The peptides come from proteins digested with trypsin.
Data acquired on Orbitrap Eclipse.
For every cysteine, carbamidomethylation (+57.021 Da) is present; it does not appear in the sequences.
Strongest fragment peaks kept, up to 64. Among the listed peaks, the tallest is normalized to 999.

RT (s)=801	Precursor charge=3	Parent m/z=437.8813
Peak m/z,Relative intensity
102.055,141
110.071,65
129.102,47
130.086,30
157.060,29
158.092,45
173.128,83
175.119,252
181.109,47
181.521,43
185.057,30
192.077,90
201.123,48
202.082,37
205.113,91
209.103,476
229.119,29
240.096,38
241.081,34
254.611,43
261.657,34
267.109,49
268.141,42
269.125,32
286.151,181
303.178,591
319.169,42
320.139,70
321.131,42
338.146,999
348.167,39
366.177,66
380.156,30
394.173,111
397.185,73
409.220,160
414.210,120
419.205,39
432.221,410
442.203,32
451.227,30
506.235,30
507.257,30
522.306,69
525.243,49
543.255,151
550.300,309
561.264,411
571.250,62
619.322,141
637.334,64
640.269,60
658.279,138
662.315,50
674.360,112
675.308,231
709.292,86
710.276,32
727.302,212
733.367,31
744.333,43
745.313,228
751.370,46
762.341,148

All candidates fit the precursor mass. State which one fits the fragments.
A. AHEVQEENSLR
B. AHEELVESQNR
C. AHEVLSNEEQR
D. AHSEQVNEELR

AHEVLSNEEQR, listed as C.

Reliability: confident, 99%
Peak identities: 175.119 is y1 +R, 303.178 is y2 +Q, 432.221 is y3 +E, 561.264 is y4 +E, 675.308 is y5 +N, 762.341 is y6 +S, 209.103 is b2 +AH, 338.146 is b3 +E, 550.300 is b5 +VL, 637.334 is b6 +S, 319.169 is b6++, 751.370 is b7 +N, 158.092 is y1-NH3, 286.151 is y2-NH3, 414.210 is y3-H2O, 543.255 is y4-H2O, 658.279 is y5-NH3, 744.333 is y6-H2O, 745.313 is y6-NH3, 320.139 is b3-H2O, 419.205 is b4-H2O, 619.322 is b6-H2O, 733.367 is b7-H2O, 181.109 is a2, 522.306 is a5, 173.128 is LS-CO internal, 201.123 is LS internal, 202.082 is SN internal, 229.119 is EV internal, 267.109 is HE internal, 348.167 is HEV-H2O internal, 366.177 is HEV internal, 102.055 is imm. E, 110.071 is imm. H